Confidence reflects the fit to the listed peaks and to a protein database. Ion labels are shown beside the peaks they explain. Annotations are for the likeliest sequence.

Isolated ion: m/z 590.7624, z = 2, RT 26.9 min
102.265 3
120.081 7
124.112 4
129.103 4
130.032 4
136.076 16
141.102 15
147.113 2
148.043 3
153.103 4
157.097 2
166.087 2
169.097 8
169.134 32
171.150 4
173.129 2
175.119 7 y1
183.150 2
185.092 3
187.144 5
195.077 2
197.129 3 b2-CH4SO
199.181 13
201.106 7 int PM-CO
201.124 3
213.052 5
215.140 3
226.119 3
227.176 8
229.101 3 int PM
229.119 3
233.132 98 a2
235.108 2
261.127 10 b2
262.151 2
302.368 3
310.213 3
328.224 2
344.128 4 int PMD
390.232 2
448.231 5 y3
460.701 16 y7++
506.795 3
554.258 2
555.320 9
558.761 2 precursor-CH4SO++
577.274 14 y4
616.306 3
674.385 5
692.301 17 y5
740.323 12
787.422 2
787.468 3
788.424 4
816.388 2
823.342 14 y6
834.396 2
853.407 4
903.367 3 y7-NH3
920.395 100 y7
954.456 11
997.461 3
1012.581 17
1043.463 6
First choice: M(+15.99)LPMDESWR
Estimated probability: 0.99
Mods: oxidation on M1
Chemical formula: C50H77N13O16S2
Calculated mass: 1179.5053 Da
Precursor error: +4.2 ppm
Explained intensity: 53%
Backbone bonds with an ion: 6 of 8
Measured neutral mass: 1179.510 Da

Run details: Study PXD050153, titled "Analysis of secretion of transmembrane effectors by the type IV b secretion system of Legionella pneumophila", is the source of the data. Origin (species): Legionella pneumophila. Peptides were produced with trypsin as the protease. Precursors were fragmented using HCD; instrument: Q Exactive.